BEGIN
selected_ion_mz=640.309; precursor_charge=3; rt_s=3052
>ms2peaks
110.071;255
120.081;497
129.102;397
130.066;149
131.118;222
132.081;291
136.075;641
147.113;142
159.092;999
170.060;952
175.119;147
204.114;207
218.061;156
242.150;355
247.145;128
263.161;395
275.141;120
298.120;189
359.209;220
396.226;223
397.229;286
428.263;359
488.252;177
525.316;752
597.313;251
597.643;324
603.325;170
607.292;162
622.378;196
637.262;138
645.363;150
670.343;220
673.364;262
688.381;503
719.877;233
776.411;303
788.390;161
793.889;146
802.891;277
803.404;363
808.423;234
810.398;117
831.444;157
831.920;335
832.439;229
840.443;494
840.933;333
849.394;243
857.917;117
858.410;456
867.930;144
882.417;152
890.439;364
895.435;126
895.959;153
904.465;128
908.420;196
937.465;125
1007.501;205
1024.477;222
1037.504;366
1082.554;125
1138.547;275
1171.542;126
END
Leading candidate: WQEISHTFSDYPPGVR - confident, 99%
Modifications: none
Chemical formula: C88H123N23O26
Cleavages seen: 9 of 15
From protein: F-box only protein 6 (Fbxo6, Q9QZN4)
Assigned peaks: 175.119 y1, 428.263 y4, 525.316 y5, 263.161 y5++, 688.381 y6, 803.404 y7, 890.439 y8, 1037.504 y9, 1138.547 y10, 802.891 y14++, 882.417 b7, 793.889 y14-H2O++, 857.917 y15-H2O++, 858.410 y15-NH3++, 298.120 b2-NH3, 110.071 imm(H), 120.081 imm(F), 136.075 imm(Y), 159.092 imm(W)

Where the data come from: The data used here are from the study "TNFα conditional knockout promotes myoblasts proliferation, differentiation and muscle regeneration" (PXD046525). This one is from Mus musculus. The protease used was trypsin. Instrument and fragmentation method: Orbitrap Exploris 480, HCD.